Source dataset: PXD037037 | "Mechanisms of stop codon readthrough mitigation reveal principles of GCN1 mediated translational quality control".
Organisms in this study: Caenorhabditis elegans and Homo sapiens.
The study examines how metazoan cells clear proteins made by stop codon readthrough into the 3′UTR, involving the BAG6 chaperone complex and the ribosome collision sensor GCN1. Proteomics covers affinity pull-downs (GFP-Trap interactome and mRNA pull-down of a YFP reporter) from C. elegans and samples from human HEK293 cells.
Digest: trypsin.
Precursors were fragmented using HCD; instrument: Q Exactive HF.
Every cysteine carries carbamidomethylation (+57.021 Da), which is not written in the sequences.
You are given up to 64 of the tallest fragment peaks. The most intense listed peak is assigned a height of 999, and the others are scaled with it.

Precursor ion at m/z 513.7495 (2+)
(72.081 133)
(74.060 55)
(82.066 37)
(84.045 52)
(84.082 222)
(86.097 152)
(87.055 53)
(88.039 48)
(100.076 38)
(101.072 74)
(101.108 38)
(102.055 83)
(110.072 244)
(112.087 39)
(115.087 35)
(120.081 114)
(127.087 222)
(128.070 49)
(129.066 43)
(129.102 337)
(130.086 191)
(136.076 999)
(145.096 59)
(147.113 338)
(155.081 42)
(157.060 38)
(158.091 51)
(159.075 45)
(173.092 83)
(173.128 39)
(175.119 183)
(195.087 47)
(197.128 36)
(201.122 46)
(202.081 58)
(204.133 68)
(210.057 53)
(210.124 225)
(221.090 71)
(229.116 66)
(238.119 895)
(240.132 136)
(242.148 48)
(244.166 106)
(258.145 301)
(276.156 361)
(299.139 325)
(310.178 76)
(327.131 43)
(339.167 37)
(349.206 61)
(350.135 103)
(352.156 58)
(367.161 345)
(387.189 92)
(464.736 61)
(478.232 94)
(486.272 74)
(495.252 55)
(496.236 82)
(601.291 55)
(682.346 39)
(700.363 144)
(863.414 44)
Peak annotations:
72.081,imm. V
74.060,imm. T
84.082,imm. K-NH3
88.039,imm. D
101.108,imm. K
110.072,imm. H
129.102,y1-H2O
130.086,y1-NH3
136.076,imm. Y
147.113,y1
299.139,a2
327.131,b2
349.206,y3
486.272,y4
601.291,y5
682.346,y6-H2O
700.363,y6
863.414,y7
Hits: {"YYVDHTTK": "very strong"}
Mods: none
Theoretical neutral mass: 1025.4818 Da
Precursor mass error: +2.6 ppm
Explained intensity: 40%
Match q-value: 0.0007
Source protein: E3 ubiquitin-protein ligase wwp-1 (wwp-1, Q9N2Z7)
Taxon: Caenorhabditis elegans
Measured neutral mass: 1025.484 Da
Order not shown by the fragments: none